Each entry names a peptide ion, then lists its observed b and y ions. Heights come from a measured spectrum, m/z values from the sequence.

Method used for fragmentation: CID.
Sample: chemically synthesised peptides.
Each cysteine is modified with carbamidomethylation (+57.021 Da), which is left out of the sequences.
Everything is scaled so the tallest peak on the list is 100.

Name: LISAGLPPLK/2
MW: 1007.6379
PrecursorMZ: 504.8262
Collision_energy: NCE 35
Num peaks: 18
147.11 2 y_1+
227.18 28 b_2+
260.20 3 y_2+
284.20 2 y_5++
314.21 6 b_3+
357.25 4 y_3+
385.24 4 b_4+
391.74 7 y_8++
442.27 6 b_5+
448.28 4 y_9++
454.30 51 y_4+
555.35 28 b_6+
567.39 6 y_5+
624.41 26 y_6+
652.40 1 b_7+
695.45 8 y_7+
782.48 100 y_8+
862.54 12 b_9+

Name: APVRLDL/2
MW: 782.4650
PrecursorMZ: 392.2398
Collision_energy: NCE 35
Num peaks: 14
132.10 5 y_1+
169.10 8 b_2+
247.13 5 y_2+
268.17 3 b_3+
308.19 3 y_5++
326.69 24 b_6++
356.72 100 y_6++
360.21 3 y_3+
424.27 3 b_4+
516.31 9 y_4+
537.35 7 b_5+
615.38 33 y_5+
652.38 16 b_6+
712.44 6 y_6+

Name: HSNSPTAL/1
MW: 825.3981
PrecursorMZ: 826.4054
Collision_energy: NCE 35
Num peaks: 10
304.19 1 y_3+
339.14 7 b_3+
401.24 39 y_4+
426.17 41 b_4+
488.27 17 y_5+
523.23 6 b_5+
602.31 19 y_6+
624.27 18 b_6+
689.35 12 y_7+
695.31 100 b_7+

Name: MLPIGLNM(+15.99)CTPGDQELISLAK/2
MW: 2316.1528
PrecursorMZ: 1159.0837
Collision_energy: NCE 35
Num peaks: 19
418.27 4 y_4+
531.35 1 y_5+
625.37 2 b_6+
773.48 1 y_7+
886.45 2 b_8+
901.54 4 y_8+
903.44 3 y_16++
931.95 7 y_17++
1037.02 100 y_19++
1046.48 2 b_9+
1147.53 5 b_10+
1170.64 16 y_11+
1271.68 5 y_12+
1416.63 2 b_13+
1431.71 4 y_13+
1578.75 3 y_14+
1692.79 5 y_15+
1862.90 3 y_17+
1899.90 4 b_17+

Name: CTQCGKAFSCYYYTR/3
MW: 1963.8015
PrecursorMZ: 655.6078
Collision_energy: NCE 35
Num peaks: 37
262.09 9 b_2+
276.17 7 y_2+
301.65 2 y_4++
368.15 2 b_6++
383.18 3 y_5++
390.14 8 b_3+
403.67 7 b_7++
439.23 41 y_3+
463.20 31 y_6++
477.20 9 b_8++
506.71 18 y_7++
520.72 11 b_9++
550.17 11 b_4+
580.25 23 y_8++
600.73 10 b_10++
602.29 77 y_4+
607.20 8 b_5+
615.77 5 y_9++
679.81 14 y_10++
682.27 9 b_11++
708.32 48 y_11++
735.29 8 b_6+
763.80 6 b_12++
765.36 54 y_5+
788.34 80 y_12++
806.33 10 b_7+
845.33 4 b_13++
852.37 100 y_13++
895.85 3 b_14++
902.89 16 y_14++
925.39 27 y_6+
953.40 17 b_8+
1012.42 39 y_7+
1040.43 7 b_9+
1159.49 7 y_8+
1200.46 4 b_10+
1230.52 7 y_9+

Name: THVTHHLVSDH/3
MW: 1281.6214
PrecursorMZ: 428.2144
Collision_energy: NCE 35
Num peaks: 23
156.08 9 y_1+
239.11 36 b_2+
271.10 2 y_2+
285.65 3 y_5++
288.65 1 b_5++
338.18 13 b_3+
354.18 69 y_6++
357.18 36 b_6++
358.14 8 y_3+
413.72 33 b_7++
422.71 29 y_7++
439.23 4 b_4+
457.20 33 y_4+
463.25 7 b_8++
473.23 16 y_8++
506.77 1 b_9++
522.76 100 y_9++
564.28 32 b_10++
570.29 25 y_5+
576.29 17 b_5+
591.29 5 y_10++
707.35 8 y_6+
713.35 4 b_6+

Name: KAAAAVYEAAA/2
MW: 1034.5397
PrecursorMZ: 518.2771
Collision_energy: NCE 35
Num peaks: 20
161.09 4 y_2+
200.14 2 b_2+
232.13 4 y_3+
271.18 2 b_3+
342.21 11 b_4+
361.17 8 y_4+
402.72 2 b_8++
413.25 13 b_5+
438.23 15 b_9++
473.75 100 b_10++
512.32 44 b_6+
524.24 6 y_5+
623.30 7 y_6+
675.38 16 b_7+
694.34 5 y_7+
765.38 3 y_8+
804.43 9 b_8+
836.41 3 y_9+
875.46 24 b_9+
946.50 6 b_10+

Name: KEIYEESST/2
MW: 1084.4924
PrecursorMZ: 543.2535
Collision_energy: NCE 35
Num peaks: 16
207.10 6 y_2+
258.14 11 b_2+
294.13 6 y_3+
371.23 25 b_3+
396.69 2 b_6++
423.17 17 y_4+
440.21 4 b_7++
483.72 6 b_8++
534.29 100 b_4+
552.21 6 y_5+
663.33 28 b_5+
715.28 22 y_6+
792.38 30 b_6+
828.36 6 y_7+
879.41 20 b_7+
966.44 36 b_8+

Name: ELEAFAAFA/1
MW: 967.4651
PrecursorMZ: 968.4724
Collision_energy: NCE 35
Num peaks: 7
443.21 2 b_4+
526.27 1 y_5+
590.28 3 b_5+
597.30 2 y_6+
661.32 12 b_6+
732.36 49 b_7+
879.42 100 b_8+

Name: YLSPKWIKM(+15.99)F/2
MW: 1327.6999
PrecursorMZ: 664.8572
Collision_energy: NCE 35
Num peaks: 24
277.15 24 b_2+
295.17 10 b_5++
313.12 40 y_2+
364.19 17 b_3+
434.74 12 y_6++
441.22 19 y_3+
444.75 5 b_7++
461.24 2 b_4+
483.27 14 y_7++
508.80 7 b_8++
526.78 69 y_8++
554.30 14 y_4+
582.32 100 b_9++
583.33 38 y_9++
589.33 5 b_5+
740.38 19 y_5+
775.41 10 b_6+
868.47 5 y_6+
888.50 33 b_7+
965.53 43 y_7+
1016.59 69 b_8+
1052.56 36 y_8+
1163.63 7 b_9+
1165.64 5 y_9+

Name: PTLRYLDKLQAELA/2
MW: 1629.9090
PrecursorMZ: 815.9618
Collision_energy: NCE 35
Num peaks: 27
312.19 2 b_3+
403.22 1 y_4+
444.25 1 y_8++
468.29 8 b_4+
494.28 3 b_8++
500.79 1 y_9++
531.28 4 y_5+
550.83 5 b_9++
582.32 1 y_10++
614.86 15 b_10++
631.36 5 b_5+
644.36 4 y_6+
650.37 14 b_11++
660.37 2 y_11++
714.90 33 b_12++
744.44 30 b_6+
767.44 5 y_13++
771.44 100 b_13++
772.46 31 y_7+
859.47 46 b_7+
887.48 5 y_8+
987.56 16 b_8+
1000.57 2 y_9+
1100.65 19 b_9+
1163.63 2 y_10+
1228.70 7 b_10+
1299.74 4 b_11+

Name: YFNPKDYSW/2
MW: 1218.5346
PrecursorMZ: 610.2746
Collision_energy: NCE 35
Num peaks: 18
205.10 24 y_1+
292.13 14 y_2+
311.14 45 b_2+
398.19 2 y_6++
425.18 35 b_3+
455.19 14 y_3+
508.23 11 b_8++
522.23 2 b_4+
528.74 3 y_8++
570.22 3 y_4+
650.33 2 b_5+
698.31 5 y_5+
765.36 9 b_6+
795.37 100 y_6+
909.41 97 y_7+
928.42 16 b_7+
1015.45 67 b_8+
1056.48 3 y_8+

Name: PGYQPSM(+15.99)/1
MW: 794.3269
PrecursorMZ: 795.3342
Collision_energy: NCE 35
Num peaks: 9
253.09 3 y_2+
318.14 10 b_3+
350.14 40 y_3+
446.20 100 b_4+
478.20 6 y_4+
543.26 7 b_5+
630.29 23 b_6+
641.26 2 y_5+
698.28 3 y_6+

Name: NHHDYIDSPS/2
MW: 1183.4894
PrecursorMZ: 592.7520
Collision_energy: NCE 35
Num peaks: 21
203.10 69 y_2+
252.11 5 b_2+
290.13 24 y_3+
334.13 3 b_5++
389.17 1 b_3+
405.16 10 y_4+
448.19 3 b_7++
467.20 4 y_8++
491.70 31 b_8++
504.19 12 b_4+
518.25 39 y_5+
535.73 45 y_9++
540.23 62 b_9++
667.26 28 b_5+
681.31 8 y_6+
780.34 70 b_6+
796.34 2 y_7+
895.37 69 b_7+
933.39 10 y_8+
982.40 100 b_8+
1070.45 1 y_9+